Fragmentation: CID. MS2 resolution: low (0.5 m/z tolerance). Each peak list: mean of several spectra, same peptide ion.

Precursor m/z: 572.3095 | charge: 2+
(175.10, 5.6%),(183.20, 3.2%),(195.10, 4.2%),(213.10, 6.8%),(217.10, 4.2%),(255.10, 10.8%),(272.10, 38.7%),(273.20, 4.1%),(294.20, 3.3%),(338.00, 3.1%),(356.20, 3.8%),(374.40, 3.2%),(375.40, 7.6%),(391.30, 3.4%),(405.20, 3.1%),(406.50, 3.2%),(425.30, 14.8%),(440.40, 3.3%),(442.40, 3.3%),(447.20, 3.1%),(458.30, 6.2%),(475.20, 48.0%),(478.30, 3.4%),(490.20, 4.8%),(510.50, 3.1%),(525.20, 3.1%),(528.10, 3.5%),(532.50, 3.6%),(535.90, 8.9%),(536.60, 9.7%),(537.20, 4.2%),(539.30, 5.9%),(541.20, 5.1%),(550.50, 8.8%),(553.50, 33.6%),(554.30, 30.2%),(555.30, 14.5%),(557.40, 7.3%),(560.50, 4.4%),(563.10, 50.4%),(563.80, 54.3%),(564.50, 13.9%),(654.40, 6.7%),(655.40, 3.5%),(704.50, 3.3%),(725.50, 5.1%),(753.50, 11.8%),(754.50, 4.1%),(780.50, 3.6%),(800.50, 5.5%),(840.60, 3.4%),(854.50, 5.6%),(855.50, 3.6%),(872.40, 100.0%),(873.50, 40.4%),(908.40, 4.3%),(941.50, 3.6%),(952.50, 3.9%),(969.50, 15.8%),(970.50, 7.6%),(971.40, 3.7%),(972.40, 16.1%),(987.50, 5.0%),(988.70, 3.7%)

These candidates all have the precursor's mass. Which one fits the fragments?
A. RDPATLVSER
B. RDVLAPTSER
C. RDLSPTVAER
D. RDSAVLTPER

Answer: A (RDPATLVSER). Matched b and y ions stand at 13 for A, 9 for B, 7 for C and 6 for D.

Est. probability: 0.99
Peak labels: {"175.10": "y1+", "255.10": "b2-NH3+", "272.10": "b2+", "391.30": "y3+", "490.20": "y4+", "541.20": "b5+", "563.10": "precursor-H2O++", "654.40": "b6+", "655.40": "b6+ M+1", "704.50": "y6+", "753.50": "b7+", "754.50": "b7+ M+1", "840.60": "b8+", "854.50": "y8-H2O+", "872.40": "y8+", "873.50": "y8+ M+1", "941.50": "a9+", "952.50": "b9-NH3+", "969.50": "b9+", "987.50": "y9+"}